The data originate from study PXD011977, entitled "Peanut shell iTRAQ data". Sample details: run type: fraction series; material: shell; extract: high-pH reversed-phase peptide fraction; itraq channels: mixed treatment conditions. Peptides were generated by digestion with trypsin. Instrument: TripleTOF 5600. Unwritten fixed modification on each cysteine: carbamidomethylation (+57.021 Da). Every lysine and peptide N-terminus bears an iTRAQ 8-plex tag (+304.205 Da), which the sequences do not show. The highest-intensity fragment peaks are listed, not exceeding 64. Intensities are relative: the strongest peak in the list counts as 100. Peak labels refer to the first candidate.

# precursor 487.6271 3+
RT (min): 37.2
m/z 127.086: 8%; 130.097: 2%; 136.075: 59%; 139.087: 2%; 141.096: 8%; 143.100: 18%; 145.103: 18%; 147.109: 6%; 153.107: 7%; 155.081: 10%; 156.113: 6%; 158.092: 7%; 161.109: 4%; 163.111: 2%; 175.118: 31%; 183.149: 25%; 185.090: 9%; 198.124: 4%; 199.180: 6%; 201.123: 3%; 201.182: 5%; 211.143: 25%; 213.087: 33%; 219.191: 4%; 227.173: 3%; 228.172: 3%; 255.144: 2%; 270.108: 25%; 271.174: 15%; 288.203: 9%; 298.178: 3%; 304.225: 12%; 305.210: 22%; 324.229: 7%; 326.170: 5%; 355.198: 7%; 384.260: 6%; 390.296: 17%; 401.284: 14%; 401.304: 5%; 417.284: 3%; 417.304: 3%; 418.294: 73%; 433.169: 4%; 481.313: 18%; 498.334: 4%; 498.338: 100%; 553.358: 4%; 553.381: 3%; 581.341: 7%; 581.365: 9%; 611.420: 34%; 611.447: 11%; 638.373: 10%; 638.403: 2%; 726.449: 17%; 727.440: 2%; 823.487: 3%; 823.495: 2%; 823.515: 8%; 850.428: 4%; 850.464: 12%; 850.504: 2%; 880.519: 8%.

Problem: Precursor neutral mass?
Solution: 1459.859 Da, obtained as 3 × (m/z − 1.00728).

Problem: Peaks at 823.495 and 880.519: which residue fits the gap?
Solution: The gap is 57.024, which matches glycine (G), residue mass 57.021.

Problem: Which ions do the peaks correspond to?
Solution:
175.118 → y1+ +R
288.203 → y2+ +L
401.284 → y3+ +L
498.338 → y4+ +P
611.420 → y5+ +I
726.449 → y6+ +D
823.495 → y7+ +P
880.519 → y8+ +G
418.294 → b1+ +I
581.365 → b2+ +Y
638.373 → b3+ +G
850.464 → b5+ +PD
158.092 → y1-NH3+
271.174 → y2-NH3+
384.260 → y3-NH3+
481.313 → y4-NH3+
390.296 → a1+
553.358 → a2+
127.086 → int(GP-CO)
155.081 → int(GP)
183.149 → int(IP-CO)
185.090 → int(PD-CO)
199.180 → int(LL-CO)
211.143 → int(IP)
213.087 → int(PD)
227.173 → int(LL)
270.108 → int(GPD)
324.229 → int(IPL)
326.170 → int(PDI)
433.169 → int(YGPD)
136.075 → imm(Y)
305.210 → intact tag
727.440 → y6+ 13C

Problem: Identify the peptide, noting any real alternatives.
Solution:
1. IYGPDIPLLR	confident, 99%

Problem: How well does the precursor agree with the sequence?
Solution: m/z (calc) = 487.6308; error = -7.6 ppm.

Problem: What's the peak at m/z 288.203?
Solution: At m/z 288.203: y2+, corresponding to the last 2 residues (LR), charge 1+.